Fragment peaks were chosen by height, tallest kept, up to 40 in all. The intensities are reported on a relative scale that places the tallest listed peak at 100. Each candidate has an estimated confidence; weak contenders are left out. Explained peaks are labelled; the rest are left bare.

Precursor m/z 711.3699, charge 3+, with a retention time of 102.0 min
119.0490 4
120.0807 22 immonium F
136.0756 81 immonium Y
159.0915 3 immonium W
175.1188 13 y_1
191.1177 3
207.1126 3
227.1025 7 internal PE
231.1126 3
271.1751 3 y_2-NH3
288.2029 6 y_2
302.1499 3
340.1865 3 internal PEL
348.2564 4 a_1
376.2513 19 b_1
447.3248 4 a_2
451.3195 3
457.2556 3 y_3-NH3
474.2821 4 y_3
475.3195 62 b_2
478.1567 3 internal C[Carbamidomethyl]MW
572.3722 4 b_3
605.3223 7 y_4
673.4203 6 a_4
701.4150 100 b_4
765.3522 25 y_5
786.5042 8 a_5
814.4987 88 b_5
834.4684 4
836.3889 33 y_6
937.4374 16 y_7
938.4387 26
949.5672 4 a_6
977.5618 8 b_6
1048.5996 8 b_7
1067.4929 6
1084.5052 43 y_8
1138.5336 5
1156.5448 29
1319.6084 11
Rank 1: [TMTpro]-AVPELYAFTAC[Carbamidomethyl]MWLR (99%)
Precursor error: -1.9 ppm | Explained intensity: 86% | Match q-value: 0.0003 | Protein: Neuronal pentraxin receptor (Nptxr, O35764) | Residues: 306-320 | Measured neutral mass: 2131.088 Da | Residues the ladder does not order: none

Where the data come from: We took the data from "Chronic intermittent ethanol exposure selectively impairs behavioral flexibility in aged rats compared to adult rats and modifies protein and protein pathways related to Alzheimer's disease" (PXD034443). The sample was sourced from Rattus norvegicus. Recorded for this sample: material: hippocampus; time: aged (70 weeks old at start); tmt mix: ethanol gavage and water gavage rats; fraction: 20. Proteins were proteolysed with trypsin. The instrument was Q Exactive HF.